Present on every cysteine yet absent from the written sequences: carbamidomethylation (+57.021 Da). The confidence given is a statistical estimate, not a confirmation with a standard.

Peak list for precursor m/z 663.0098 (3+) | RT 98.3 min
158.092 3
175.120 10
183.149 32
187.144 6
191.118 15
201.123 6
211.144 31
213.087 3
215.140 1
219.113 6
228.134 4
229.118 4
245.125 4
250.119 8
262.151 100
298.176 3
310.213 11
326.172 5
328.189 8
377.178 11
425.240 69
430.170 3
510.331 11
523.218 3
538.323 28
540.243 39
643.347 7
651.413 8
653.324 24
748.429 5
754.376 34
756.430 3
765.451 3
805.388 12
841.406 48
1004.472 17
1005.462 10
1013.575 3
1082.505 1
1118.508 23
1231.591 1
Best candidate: FAPLVDIINYSTLYDSR (0.99)
Mods: none
Molecular formula: C92H139N21O28
Error: -1.1 ppm
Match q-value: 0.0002
Precursor neutral mass: 1986.008 Da
Residues whose order the peaks leave open: F1-A2, P3-D6
Fragment annotation: y(1)-NH3 (158.092), y(1) (175.120), internal PL-CO (183.149), internal TL-CO (187.144), a(2) (191.118), internal DI-CO (201.123), internal PL (211.144), internal TL (215.140), b(2) (219.113), internal IN (228.134), internal DI (229.118), y(2)-NH3 (245.125), y(2) (262.151), internal PLV (310.213), internal LVD (328.189), y(3) (377.178), internal PLVD (425.240), y(4)-NH3 (523.218), internal PLVDI (538.323), y(4) (540.243), b(6) (643.347), internal PLVDII (651.413), y(5) (653.324), y(6) (754.376), b(7) (756.430), y(7) (841.406), y(8) (1004.472), y(9) (1118.508), y(10) (1231.591)

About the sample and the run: The sample was sourced from Arabidopsis thaliana. Sample conditions: strain: Col-0; material: roots; treatment: naphthyl acetic acid; dose: 5 µM; time: 3 days after treatment (17 days growth); medium: 0.3x Murashige and Skoog, 1% sucrose, liquid; extract: anti-GFP co-immunoprecipitation of crosslinked microsomes. Enzyme used for proteolysis: trypsin. Instrument: Q Exactive.